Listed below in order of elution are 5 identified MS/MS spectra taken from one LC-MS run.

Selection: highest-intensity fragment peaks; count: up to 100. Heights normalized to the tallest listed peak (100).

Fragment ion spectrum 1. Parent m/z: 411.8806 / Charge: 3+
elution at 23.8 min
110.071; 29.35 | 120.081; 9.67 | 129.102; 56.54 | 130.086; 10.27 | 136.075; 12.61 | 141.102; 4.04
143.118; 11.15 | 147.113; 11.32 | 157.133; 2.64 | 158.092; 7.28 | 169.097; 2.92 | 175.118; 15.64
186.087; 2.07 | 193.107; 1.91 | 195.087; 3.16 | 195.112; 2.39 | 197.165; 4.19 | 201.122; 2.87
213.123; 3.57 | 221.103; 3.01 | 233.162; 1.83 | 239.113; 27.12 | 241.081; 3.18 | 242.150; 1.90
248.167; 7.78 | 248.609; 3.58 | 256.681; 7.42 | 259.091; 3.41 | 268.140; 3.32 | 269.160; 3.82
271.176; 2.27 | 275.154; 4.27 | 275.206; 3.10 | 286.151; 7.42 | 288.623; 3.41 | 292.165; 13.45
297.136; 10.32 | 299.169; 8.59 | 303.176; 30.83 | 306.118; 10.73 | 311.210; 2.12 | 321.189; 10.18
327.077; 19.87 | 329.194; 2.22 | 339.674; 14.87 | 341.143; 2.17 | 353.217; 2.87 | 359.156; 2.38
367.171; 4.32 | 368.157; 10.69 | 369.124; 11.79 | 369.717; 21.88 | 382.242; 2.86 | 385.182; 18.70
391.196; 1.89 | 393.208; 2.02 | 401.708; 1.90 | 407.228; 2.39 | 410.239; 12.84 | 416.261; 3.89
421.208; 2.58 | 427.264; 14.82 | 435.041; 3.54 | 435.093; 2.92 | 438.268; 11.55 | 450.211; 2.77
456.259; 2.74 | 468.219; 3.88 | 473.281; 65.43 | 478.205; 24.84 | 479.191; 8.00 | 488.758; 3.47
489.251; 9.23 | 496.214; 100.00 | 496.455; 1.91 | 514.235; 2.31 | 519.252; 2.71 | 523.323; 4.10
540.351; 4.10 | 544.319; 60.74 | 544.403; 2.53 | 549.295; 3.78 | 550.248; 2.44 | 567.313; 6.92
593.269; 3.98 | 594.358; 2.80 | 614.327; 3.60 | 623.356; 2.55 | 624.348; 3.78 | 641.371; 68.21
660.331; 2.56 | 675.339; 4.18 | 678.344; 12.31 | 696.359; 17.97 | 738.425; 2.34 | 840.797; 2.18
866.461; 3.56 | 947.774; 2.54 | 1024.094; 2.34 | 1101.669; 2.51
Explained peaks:
175.118 y_1 +R
303.176 y_3 +GA
416.261 y_4 +L
473.281 y_5 +G
544.319 y_6 +A
641.371 y_7 +P
321.189 y_7++
738.425 y_8 +P
369.717 y_8++
239.113 b_2 +HT
368.157 b_3 +E
496.214 b_4 +Q
248.609 b_4++
593.269 b_5 +P
297.136 b_5++
158.092 y_1-NH3
286.151 y_3-NH3
456.259 y_5-NH3
624.348 y_7-NH3
221.103 b_2-H2O
478.205 b_4-H2O
479.191 b_4-NH3
288.623 b_5-NH3++
468.219 a_4
141.102 internal PA-CO
169.097 internal PA
195.112 internal PP
242.150 internal AGL
299.169 internal AGLG
341.143 internal TEQ-H2O
359.156 internal TEQ
110.071 imm(H)
Proposed sequence: HTEQPPAGLGAR, 0.99

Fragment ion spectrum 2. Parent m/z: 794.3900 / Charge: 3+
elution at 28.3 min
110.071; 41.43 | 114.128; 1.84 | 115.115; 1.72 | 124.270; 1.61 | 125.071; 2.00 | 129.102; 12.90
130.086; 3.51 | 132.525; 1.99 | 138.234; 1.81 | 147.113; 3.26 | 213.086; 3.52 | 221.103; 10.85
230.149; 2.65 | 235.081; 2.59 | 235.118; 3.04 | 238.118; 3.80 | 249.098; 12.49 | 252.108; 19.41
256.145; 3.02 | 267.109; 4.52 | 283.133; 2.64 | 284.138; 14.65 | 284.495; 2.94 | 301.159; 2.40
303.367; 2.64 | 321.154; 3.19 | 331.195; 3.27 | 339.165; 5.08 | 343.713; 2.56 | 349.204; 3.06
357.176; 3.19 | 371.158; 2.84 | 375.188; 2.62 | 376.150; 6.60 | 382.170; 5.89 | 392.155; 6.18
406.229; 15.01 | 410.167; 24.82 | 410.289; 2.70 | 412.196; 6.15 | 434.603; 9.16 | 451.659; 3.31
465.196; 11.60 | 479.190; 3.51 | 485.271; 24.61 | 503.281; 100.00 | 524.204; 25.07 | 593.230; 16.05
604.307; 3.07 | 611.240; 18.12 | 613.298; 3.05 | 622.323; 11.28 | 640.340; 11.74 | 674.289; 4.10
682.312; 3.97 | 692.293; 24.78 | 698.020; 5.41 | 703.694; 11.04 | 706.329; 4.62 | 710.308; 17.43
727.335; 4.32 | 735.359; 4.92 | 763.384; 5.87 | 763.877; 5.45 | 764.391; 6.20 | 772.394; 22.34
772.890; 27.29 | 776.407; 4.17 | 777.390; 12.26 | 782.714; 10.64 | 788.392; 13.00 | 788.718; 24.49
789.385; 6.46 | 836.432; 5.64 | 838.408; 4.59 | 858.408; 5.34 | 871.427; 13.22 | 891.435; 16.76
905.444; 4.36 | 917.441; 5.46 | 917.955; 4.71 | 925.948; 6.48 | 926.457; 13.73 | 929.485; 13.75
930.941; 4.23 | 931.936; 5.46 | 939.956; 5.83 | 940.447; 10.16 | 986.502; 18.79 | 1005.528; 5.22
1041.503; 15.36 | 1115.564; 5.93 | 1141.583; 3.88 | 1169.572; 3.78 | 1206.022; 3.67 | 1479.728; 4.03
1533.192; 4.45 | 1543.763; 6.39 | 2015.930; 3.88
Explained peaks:
147.113 y_1 +K
349.204 y_3 +TT
406.229 y_4 +G
503.281 y_5 +P
640.340 y_6 +H
777.390 y_7 +H
891.435 y_8 +N
1543.763 y_13
772.394 y_13++
836.432 y_14++ +K
929.485 y_16++ +SV
986.502 y_17++ +N
703.694 y_18+++ +H
410.167 b_3 +[Acetyl]-TEH
524.204 b_4 +N
611.240 b_5 +S
710.308 b_6 +V
838.408 b_7 +K
871.427 b_14++
939.956 b_15++ +H
129.102 y_1-H2O
130.086 y_1-NH3
230.149 y_2-H2O
331.195 y_3-H2O
485.271 y_5-H2O
622.323 y_6-H2O
1115.564 y_10-NH3
763.384 y_13-H2O++
763.877 y_13-NH3++
392.155 b_3-H2O
593.230 b_5-H2O
692.293 b_6-H2O
917.441 b_8-H2O
930.941 b_15-H2O++
2015.930 b_17-NH3
382.170 a_3
682.312 a_6
788.392 precursor-H2O+++
788.718 precursor-NH3+++
235.118 internal HP
249.098 internal EH-H2O
252.108 internal HN
256.145 internal PW-CO
267.109 internal EH
284.138 internal PW
357.176 internal PGTT
412.196 internal PWQ
110.071 imm(H)
772.890 y_13++ iso1
Proposed sequence: [Acetyl]-TEHNSVKPWQQLNHHPGTTK, 0.99

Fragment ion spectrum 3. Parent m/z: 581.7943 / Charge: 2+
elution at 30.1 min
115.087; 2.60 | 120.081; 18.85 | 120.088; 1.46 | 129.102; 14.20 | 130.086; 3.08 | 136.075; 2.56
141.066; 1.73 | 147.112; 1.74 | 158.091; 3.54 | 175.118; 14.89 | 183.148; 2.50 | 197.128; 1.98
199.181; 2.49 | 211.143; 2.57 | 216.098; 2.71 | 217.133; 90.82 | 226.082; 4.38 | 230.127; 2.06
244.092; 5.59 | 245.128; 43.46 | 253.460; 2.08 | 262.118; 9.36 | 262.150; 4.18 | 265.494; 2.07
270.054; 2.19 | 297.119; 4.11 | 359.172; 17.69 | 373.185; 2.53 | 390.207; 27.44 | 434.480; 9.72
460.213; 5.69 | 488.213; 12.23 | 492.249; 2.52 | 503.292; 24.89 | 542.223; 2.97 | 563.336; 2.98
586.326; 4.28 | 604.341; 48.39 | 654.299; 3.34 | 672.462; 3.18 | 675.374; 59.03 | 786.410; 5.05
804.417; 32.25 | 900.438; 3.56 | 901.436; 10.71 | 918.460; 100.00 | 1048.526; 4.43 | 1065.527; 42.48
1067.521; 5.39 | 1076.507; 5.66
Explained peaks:
175.118 y_1 +R
262.150 y_2 +S
390.207 y_4 +GA
503.292 y_5 +L
604.341 y_6 +T
675.374 y_7 +A
804.417 y_8 +E
918.460 y_9 +N
1065.527 y_10 +F
245.128 b_2 +PF
359.172 b_3 +N
488.213 b_4 +E
901.436 b_9
158.091 y_1-NH3
373.185 y_4-NH3
586.326 y_6-H2O
786.410 y_8-H2O
900.438 y_9-H2O
542.223 b_5-NH3
217.133 a_2
460.213 a_4
216.098 internal GAS
226.082 internal NE-H2O
244.092 internal NE
262.118 internal FN
120.081 imm(F)
Proposed sequence: PFNEATLGASR, 0.99

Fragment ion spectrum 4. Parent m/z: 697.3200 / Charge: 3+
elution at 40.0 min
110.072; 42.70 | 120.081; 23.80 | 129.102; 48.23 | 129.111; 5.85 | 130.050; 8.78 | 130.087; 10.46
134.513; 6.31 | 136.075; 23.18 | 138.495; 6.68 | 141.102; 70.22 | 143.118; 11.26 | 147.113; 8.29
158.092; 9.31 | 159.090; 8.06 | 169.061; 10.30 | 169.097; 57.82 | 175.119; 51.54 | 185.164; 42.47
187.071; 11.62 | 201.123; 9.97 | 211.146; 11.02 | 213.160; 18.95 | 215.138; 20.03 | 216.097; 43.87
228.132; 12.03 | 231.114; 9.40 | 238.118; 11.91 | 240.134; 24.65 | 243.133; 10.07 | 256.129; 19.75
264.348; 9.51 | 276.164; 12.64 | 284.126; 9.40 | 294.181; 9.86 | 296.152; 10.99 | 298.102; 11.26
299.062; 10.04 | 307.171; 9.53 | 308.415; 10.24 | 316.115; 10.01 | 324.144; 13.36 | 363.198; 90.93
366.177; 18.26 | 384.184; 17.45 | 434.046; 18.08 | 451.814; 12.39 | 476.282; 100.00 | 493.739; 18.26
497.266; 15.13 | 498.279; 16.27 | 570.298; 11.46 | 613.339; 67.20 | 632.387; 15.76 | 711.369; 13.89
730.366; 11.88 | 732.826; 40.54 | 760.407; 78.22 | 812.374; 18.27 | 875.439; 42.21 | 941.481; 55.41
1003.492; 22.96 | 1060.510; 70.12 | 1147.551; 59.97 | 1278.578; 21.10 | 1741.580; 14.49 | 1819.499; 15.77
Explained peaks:
175.119 y_1 +R
276.164 y_2 +T
363.198 y_3 +S
476.282 y_4 +L
613.339 y_5 +H
307.171 y_5++
760.407 y_6 +F
875.439 y_7 +D
1003.492 y_8 +Q
1060.510 y_9 +G
1147.551 y_10 +S
1278.578 y_11 +M
732.826 y_13++ +GE
169.097 b_2 +PA
256.129 b_3 +S
384.184 b_4 +Q
497.266 b_5 +L
812.374 b_8 +EGE
158.092 y_1-NH3
493.739 y_8-NH3++
238.118 b_3-H2O
366.177 b_4-H2O
141.102 a_2
228.132 a_3
169.061 internal EG-H2O
187.071 internal EG
201.123 internal LS
215.138 internal LE-CO
216.097 internal SQ
243.133 internal LE
298.102 internal EGE-H2O
316.115 internal EGE
110.072 imm(H)
120.081 imm(F)
Proposed sequence: PASQLEGEMSGQDFHLSTR, 0.99

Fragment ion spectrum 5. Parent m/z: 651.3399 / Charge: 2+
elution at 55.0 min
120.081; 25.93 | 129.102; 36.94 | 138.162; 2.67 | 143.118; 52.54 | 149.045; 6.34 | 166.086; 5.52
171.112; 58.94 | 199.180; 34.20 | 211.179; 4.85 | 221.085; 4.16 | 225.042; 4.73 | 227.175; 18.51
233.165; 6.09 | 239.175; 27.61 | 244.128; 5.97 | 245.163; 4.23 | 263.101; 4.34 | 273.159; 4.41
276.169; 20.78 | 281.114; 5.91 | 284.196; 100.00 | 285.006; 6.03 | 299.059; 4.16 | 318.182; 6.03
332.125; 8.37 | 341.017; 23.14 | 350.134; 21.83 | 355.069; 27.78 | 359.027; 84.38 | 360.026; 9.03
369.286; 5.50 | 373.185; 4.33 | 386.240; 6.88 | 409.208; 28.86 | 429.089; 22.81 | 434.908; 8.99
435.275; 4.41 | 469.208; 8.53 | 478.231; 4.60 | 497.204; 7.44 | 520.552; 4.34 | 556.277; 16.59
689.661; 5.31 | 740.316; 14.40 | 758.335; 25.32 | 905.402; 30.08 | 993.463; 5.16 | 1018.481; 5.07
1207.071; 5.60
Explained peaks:
166.086 y_1 +F
281.114 y_2 +D
409.208 y_3 +K
556.277 y_4 +F
758.335 y_6 +SD
905.402 y_7 +F
1018.481 y_8 +I
171.112 b_2 +GI
284.196 b_3 +L
263.101 y_2-H2O
143.118 a_2
199.180 internal IL-CO
227.175 internal IL
244.128 internal KD
276.169 internal FK
332.125 internal FSD-H2O
350.134 internal FSD
478.231 internal SDFK
497.204 internal FSDF
120.081 imm(F)
Proposed sequence: GILIFSDFKDF, 0.99

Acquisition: The sample was prepared from Homo sapiens. Fragmented using HCD.